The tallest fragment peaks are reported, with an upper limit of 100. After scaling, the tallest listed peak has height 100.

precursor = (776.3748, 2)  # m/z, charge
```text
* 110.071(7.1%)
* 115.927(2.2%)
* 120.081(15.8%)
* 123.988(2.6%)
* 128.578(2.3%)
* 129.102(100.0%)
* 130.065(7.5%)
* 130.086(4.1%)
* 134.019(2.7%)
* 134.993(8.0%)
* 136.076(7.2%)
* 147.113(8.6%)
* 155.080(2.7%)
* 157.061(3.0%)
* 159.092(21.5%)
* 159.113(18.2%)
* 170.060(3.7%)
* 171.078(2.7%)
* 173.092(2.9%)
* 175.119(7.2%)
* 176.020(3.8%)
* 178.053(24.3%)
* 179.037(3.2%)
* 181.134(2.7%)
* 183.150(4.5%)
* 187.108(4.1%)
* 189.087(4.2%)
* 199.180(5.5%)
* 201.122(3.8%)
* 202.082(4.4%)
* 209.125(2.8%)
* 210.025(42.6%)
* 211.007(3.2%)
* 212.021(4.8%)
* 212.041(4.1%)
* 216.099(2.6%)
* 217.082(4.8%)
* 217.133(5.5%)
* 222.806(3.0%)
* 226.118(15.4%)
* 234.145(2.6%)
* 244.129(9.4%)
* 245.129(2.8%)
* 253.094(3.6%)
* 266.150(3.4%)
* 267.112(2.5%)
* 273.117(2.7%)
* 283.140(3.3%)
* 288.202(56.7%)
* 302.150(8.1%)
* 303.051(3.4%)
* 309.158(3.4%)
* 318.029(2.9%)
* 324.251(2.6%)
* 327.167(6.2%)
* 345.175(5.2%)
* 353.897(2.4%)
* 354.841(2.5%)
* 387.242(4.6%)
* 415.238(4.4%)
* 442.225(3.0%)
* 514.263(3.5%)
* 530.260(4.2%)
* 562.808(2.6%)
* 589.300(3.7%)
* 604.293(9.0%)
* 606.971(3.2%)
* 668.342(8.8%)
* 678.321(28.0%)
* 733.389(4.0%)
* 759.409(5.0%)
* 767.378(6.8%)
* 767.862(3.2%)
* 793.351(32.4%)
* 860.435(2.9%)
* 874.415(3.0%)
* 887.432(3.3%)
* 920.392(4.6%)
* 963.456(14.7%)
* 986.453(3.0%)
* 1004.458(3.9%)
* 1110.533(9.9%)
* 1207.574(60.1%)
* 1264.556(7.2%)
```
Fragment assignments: 175.119 y1 +R | 288.202 y2 +L | 678.321 y6 | 793.351 y7 +N(+0.98) | 963.456 y9 +GI | 1110.533 y10 +F | 1207.574 y11 +P | 604.293 y11^2+ | 668.342 y12^2+ +K | 217.082 b2 +TD | 345.175 b3 +K | 442.225 b4 +P | 589.300 b5 +F | 759.409 b7 +GI | 874.415 b8 +N(+0.98) | 1264.556 b12 | 327.167 b3-H2O | 189.087 a2 | 767.378 parent-H2O^2+ | 767.862 parent-NH3^2+ | 302.150 int(PFG) | 530.260 int(PFGIN(+0.98)) | 120.081 imm. F
Rank 1: TDKPFGIN(+0.98)GSMDLR, 99%
Modifications: deamidation on N8
Elemental formula: C66H106N18O23S
Calculated mass: 1550.7399 Da
Intensity explained: 41%
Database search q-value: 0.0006
Order taken from the database: T1-D2, G6-I7, G9-D12

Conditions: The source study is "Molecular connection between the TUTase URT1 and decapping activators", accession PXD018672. Sample origin: Arabidopsis thaliana. Protease: trypsin.